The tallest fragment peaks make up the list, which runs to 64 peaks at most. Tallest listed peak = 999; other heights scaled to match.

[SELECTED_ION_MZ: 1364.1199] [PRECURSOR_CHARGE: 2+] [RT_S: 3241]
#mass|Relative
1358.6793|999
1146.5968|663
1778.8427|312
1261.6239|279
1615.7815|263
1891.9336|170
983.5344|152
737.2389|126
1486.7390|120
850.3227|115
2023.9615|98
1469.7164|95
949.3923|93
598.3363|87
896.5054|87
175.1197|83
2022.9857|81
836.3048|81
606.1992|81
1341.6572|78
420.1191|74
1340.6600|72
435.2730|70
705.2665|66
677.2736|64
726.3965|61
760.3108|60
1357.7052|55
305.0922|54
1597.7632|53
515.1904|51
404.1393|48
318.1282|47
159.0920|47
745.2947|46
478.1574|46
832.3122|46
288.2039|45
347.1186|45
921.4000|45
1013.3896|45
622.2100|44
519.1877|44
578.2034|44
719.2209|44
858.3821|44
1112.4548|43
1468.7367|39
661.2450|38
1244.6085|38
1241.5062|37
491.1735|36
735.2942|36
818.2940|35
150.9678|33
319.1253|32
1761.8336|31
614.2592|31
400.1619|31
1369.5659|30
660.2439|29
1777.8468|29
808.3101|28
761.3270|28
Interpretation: VDSGC[+57.0215]WMLYEQPN[+0.9840]YSGLQYFLR (almost certain)
Chemical formula: C124H175N29O37S2
Error: +3.9 ppm
Intensity explained: 81%
Bonds covered: 16 of 21
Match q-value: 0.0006
Source protein: Gamma-crystallin D (CRYGD, P07320)
Residues: 38-59
Taxon: Homo sapiens
Observed mass: 2726.225 Da
Labelled peaks: 175.1197 (y_1); 288.2039 (y_2); 435.2730 (y_3); 598.3363 (y_4); 726.3965 (y_5); 896.5054 (y_7); 983.5344 (y_8); 1146.5968 (y_9); 1261.6239 (y_10); 1358.6793 (y_11); 1486.7390 (y_12); 1615.7815 (y_13); 1778.8427 (y_14); 1891.9336 (y_15); 2022.9857 (y_16); 519.1877 (b_5); 705.2665 (b_6); 836.3048 (b_7); 949.3923 (b_8); 1112.4548 (b_9); 1241.5062 (b_10); 1369.5659 (b_11); 1244.6085 (y_10-NH3); 1340.6600 (y_11-H2O); 1341.6572 (y_11-NH3); 1468.7367 (y_12-H2O); 1469.7164 (y_12-NH3); 1597.7632 (y_13-H2O); 1761.8336 (y_14-NH3); 818.2940 (b_7-H2O); 677.2736 (a_6); 808.3101 (a_7); 921.4000 (a_8); 305.0922 (internal SGC[+57.0215]); 318.1282 (internal WM); 319.1253 (internal C[+57.0215]W-CO); 347.1186 (internal C[+57.0215]W); 404.1393 (internal GC[+57.0215]W); 420.1191 (internal DSGC[+57.0215]); 478.1574 (internal C[+57.0215]WM); 491.1735 (internal SGC[+57.0215]W); 159.0920 (imm(W))

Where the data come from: The sample material stems from Homo sapiens. The study quantifies dehydroalanine and dehydrobutyrine modifications on human lens proteins as a function of donor age and age-related nuclear cataract. Lenses from donors of different age groups, with or without cataract, were dissected into regions and fractionated by solubility before label-free proteomics. Sample conditions: material: lens fiber cells; extract: urea-insoluble fraction; lens region: inner nucleus. The protease here was trypsin. Precursors were fragmented using HCD; instrument: Q Exactive.